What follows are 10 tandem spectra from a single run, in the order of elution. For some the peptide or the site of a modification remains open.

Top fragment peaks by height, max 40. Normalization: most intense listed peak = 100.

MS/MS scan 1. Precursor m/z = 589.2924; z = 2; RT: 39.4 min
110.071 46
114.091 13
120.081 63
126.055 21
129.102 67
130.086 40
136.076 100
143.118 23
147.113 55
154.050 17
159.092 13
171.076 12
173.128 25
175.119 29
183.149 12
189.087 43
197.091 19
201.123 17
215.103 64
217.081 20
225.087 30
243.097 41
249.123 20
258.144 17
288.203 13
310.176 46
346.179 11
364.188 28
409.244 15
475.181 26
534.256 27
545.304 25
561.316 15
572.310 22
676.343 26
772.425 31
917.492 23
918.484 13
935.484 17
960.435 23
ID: [Delta:H(2)C(2)]-ESYSIYVYK
Confidence: leaning
What each peak is: 136.076 = immonium Y, 129.102 = y1-H2O, 215.103 = a2, 147.113 = y1, 310.176 = y2, 243.097 = b2, 130.086 = y1-NH3, 772.425 = y6, 225.087 = b2-H2O, 364.188 = int. YSI, 475.181 = b4-H2O, 173.128 = int. SI-CO, 572.310 = y4, 935.484 = y7, 201.123 = int. SI, 409.244 = y3, 346.179 = int. YSI-H2O

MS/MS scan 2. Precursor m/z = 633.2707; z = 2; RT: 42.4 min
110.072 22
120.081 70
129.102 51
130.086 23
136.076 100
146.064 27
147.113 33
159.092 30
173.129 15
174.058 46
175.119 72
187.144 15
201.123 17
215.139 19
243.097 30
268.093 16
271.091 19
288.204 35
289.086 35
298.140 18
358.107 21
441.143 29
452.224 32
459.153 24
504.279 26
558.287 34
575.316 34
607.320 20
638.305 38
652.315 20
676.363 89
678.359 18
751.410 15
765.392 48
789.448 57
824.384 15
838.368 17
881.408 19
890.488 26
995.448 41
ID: [Delta:H(2)C(2)]-EDGGGWWYNR
Confidence: fairly confident
Error: +0.6 ppm; Cleavages seen: 6 of 9; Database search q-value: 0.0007; Protein: Fibrinogen beta chain (FGB, P02675); Location: 427-436; Order not fixed by the main ion series: E1-D2, Y8-N9
What each peak is: 136.076 = immonium Y, 175.119 = y1, 995.448 = y8, 638.305 = y4, 452.224 = y3, 159.092 = immonium W, 243.097 = a2, 271.091 = b2, 881.408 = y6, 824.384 = y5

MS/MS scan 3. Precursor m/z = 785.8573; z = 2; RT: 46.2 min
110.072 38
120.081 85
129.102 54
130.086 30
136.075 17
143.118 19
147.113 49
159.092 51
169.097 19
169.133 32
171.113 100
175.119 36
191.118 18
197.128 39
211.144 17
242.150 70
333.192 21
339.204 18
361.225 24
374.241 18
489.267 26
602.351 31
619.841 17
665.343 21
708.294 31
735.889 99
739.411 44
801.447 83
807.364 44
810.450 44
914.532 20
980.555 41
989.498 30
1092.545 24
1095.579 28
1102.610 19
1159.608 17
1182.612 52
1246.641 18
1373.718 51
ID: [Delta:H(2)C(2)]-HGTDDGVVWMNWK
Confidence: doubtful
What each peak is: 129.102 = y1-H2O, 159.092 = immonium W, 147.113 = y1, 807.364 = b8, 110.072 = immonium H, 708.294 = b7, 130.086 = y1-NH3, 333.192 = y2

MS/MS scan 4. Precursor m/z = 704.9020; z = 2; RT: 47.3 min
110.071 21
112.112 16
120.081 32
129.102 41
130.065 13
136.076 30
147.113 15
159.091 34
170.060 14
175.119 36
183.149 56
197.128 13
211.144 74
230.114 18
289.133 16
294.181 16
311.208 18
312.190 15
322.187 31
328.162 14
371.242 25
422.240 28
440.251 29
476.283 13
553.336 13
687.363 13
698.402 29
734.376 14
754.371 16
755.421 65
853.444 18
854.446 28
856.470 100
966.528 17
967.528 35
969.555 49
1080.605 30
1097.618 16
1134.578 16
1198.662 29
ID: [Delta:H(2)C(2)]-LATQLTGPVMPVR
Confidence: fairly confident
Error: -1.0 ppm; Cleavages seen: 8 of 12; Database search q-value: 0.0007; Protein: Large ribosomal subunit protein eL13 (RPL13, P26373); Location: 146-158; Order not fixed by the main ion series: L1-A2, P8-M10, P11-V12
What each peak is: 856.470 = y8, 211.144 = b2, 755.421 = y7, 183.149 = a2, 969.555 = y9, 175.119 = y1, 698.402 = y6, 440.251 = b4, 1198.662 = y11, 422.240 = b4-H2O, 371.242 = y3, 230.114 = int. TQ, 294.181 = b3-H2O, 1097.618 = y10, 112.112 = a1, 312.190 = b3, 553.336 = b5, 197.128 = int. PV

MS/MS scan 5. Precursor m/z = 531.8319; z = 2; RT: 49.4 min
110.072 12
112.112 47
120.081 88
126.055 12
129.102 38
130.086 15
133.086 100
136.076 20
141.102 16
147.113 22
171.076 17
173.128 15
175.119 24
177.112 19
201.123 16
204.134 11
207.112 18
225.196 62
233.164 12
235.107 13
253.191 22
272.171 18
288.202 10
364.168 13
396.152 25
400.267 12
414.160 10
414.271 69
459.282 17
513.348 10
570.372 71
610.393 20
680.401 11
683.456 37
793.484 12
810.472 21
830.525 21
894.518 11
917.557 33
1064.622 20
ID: [Delta:H(2)C(2)]-LLAEPVPGIK
Confidence: fairly confident
Error: +0.7 ppm; Cleavages seen: 4 of 9; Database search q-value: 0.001; Order not fixed by the main ion series: L1-L2, A3-E4, P5-V6, P7-I9
What each peak is: 414.271 = y4, 225.196 = a2, 112.112 = a1, 129.102 = y1-H2O, 253.191 = b2, 147.113 = y1, 810.472 = y8, 610.393 = y6, 130.086 = y1-NH3

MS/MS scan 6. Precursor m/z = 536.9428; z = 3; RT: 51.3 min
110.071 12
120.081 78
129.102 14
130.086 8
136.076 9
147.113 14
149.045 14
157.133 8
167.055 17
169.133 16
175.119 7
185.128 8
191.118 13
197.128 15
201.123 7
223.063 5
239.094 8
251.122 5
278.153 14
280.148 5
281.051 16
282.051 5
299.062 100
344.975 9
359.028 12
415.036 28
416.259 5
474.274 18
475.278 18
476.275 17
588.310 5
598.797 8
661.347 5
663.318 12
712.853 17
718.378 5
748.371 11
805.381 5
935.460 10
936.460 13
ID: LAVEALSSLDGDLAGR, carrying a sodium ion in place of a proton (+21.982 Da) at an undetermined site
Confidence: tentative
What each peak is: 712.853 = y14 2+, 663.318 = y13 2+, 748.371 = y15 2+, 185.128 = b2, 598.797 = y12 2+, 157.133 = a2, 175.119 = y1, 416.259 = y4, 588.310 = y6

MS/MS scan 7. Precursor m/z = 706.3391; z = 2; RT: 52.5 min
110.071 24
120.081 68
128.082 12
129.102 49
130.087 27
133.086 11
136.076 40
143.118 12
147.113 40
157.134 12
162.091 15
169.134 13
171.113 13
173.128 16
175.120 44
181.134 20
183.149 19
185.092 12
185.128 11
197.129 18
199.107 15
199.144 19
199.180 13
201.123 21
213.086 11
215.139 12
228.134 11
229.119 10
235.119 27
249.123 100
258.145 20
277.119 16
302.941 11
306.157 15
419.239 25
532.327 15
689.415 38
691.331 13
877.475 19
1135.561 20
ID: no confident match

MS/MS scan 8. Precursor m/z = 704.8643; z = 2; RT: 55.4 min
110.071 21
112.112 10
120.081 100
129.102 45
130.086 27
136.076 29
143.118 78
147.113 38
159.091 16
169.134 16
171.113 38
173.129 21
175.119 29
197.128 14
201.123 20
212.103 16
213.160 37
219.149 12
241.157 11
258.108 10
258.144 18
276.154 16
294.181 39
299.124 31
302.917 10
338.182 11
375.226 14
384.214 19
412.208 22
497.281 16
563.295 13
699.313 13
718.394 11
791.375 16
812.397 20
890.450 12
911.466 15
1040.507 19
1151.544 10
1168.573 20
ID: [Delta:H(2)C(2)]-TLQEVLTMEYR
Confidence: leaning
What each peak is: 213.160 = a2, 175.119 = y1, 136.076 = immonium Y, 812.397 = y6, 1168.573 = y9, 1040.507 = y8, 911.466 = y7, 699.313 = y5, 338.182 = y2, 241.157 = b2, 1151.544 = y9-NH3

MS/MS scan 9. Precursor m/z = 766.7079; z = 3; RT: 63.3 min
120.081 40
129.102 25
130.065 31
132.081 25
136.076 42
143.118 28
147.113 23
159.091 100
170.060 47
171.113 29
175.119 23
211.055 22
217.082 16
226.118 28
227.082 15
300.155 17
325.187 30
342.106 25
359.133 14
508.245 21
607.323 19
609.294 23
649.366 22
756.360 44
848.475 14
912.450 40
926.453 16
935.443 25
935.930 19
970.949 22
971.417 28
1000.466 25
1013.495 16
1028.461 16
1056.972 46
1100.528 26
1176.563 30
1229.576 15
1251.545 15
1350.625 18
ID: unidentified

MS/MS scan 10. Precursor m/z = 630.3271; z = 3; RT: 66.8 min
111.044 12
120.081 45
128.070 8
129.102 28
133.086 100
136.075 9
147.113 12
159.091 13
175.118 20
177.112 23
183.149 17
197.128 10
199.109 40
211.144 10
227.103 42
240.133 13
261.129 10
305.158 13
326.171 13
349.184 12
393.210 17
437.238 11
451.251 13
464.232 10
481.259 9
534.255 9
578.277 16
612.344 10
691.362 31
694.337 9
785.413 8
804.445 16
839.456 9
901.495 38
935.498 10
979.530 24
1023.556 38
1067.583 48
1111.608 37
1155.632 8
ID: [Delta:H(2)C(2)]-EAVEKEFEPLLNWMK
Confidence: fairly confident
Error: +8.1 ppm; Cleavages seen: 8 of 14; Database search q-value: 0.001; Protein: Endoplasmin (HSP90B1, P14625); Location: 609-623; Order not fixed by the main ion series: E1-A2, E4-E8, W13-M14
What each peak is: 120.081 = immonium F, 227.103 = b2, 199.109 = a2, 901.495 = y7, 691.362 = y5, 129.102 = y1-H2O, 804.445 = y6, 578.277 = y4, 451.251 = y7 2+, 159.091 = immonium W, 326.171 = b3, 147.113 = y1, 464.232 = y3, 261.129 = y2-NH3, 694.337 = b6-H2O, 534.255 = b9-H2O 2+, 128.070 = a1

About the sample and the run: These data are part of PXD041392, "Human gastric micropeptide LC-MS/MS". Material from Homo sapiens was analysed. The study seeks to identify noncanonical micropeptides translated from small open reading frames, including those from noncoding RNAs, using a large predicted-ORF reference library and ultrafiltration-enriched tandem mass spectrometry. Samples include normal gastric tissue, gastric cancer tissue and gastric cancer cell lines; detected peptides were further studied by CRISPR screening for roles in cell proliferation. Digestion protease: trypsin. Fragment spectra were generated by HCD and measured on Orbitrap Fusion Lumos.